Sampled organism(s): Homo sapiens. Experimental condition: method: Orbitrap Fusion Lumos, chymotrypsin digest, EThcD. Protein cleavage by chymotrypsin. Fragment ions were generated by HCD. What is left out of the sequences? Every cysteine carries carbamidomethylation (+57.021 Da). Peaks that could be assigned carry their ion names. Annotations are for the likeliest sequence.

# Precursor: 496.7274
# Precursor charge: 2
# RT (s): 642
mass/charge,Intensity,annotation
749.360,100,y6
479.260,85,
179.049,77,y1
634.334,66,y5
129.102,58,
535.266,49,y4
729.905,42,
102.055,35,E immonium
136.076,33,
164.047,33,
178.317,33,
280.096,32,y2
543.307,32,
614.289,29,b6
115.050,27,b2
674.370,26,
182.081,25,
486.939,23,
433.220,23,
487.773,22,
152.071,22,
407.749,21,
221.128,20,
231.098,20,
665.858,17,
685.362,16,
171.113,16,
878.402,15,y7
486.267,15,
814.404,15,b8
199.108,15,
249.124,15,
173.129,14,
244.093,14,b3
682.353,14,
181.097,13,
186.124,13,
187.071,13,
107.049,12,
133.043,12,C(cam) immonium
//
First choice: GGEDVRVTC - confident
Calculated monoisotopic mass: 991.4393 Da
Precursor error: +1.0 ppm
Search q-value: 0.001
Species: Bos taurus
Specificity: one end was not made by the enzyme
Order taken from the database: none